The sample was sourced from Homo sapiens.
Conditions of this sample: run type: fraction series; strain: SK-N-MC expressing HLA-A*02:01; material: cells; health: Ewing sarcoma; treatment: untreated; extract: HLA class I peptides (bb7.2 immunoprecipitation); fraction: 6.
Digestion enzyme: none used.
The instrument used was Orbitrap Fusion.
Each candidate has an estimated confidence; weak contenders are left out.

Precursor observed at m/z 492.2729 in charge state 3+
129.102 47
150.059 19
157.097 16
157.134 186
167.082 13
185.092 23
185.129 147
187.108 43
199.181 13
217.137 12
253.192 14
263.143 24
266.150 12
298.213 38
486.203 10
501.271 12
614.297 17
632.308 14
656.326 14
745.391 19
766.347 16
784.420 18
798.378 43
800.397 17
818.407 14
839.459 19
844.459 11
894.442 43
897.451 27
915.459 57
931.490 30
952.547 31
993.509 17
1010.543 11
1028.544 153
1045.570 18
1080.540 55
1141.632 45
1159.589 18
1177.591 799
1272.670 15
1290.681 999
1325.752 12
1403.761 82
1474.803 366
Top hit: ALLPSVKEDKMLM (99%)
Formula: C65H115N15O19S2
Calculated monoisotopic mass: 1473.7935 Da
Mass error: +2.3 ppm
Matched intensity: 82%
Cleavages seen: 9 of 12
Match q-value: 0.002
Source protein: Exostosin-like 2 (EXTL2, Q9UBQ6)
Protein positions: 38-50
Species: Homo sapiens
Neutral mass: 1473.797 Da
Ion assignments: 150.059 [y1]; 157.097 [internal PS-CO]; 157.134 [a2]; 167.082 [internal PS-H2O]; 185.092 [internal PS]; 185.129 [b2]; 187.108 [internal SV]; 263.143 [y2]; 298.213 [b3]; 656.326 [internal PSVKED]; 766.347 [y6]; 894.442 [y7]; 993.509 [y8]; 1080.540 [y9]; 1159.589 [y10-H2O]; 1177.591 [y10]; 1272.670 [y11-H2O]; 1290.681 [y11]; 1325.752 [b12]; 1403.761 [y12]; 1474.803 [precursor]